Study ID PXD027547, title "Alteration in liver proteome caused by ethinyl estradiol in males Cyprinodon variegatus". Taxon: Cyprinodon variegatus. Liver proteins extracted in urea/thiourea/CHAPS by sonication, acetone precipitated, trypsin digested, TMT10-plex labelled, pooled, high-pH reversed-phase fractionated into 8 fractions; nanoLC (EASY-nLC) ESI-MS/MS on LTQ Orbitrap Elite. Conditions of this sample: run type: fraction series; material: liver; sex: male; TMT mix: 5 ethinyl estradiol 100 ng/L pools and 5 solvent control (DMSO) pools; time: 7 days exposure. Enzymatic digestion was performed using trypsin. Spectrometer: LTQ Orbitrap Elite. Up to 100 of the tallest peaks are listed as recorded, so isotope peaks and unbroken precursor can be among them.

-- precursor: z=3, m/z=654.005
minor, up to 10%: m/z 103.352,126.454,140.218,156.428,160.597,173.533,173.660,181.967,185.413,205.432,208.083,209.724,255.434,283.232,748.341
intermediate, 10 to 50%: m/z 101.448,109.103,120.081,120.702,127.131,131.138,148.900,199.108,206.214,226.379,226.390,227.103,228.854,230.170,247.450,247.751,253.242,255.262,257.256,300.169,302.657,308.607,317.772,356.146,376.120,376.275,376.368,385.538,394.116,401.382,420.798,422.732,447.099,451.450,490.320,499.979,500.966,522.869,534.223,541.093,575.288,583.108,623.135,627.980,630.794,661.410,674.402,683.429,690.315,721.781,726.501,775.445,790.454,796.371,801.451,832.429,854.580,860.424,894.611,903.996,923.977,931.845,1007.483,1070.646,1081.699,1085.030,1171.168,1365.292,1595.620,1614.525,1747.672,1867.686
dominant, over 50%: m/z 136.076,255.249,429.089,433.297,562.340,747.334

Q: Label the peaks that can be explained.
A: y1 +K[TMT6plex] 376.275 | y2 +G 433.297 | y3 +E 562.340 | y4 +V 661.410 | y5 +E 790.454 | b3 +[TMT6plex]-ESE 575.288 | b4 +N[Deamidated] 690.315 | b5 +G 747.334 | b6 +I 860.424 | b7 +F 1007.483 | a6 832.429 | imm. F 120.081 | imm. Y 136.076 | cleaved tag 230.170 | reporter ion 127.131 | reporter ion 131.138 | b5 13C 748.341

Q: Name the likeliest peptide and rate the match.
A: {"[TMT6plex]-ESEN[Deamidated]GIFYEVEGK[TMT6plex]": 0.99}

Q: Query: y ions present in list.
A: y1, y2, y3, y4 and y5.

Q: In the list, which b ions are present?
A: b3, b4, b5, b6 and b7.

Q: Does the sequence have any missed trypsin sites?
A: None.

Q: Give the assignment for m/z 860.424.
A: The peak at m/z 860.424 is assigned to b6, which represents the first 6 residues (ESENGI), charge 1+.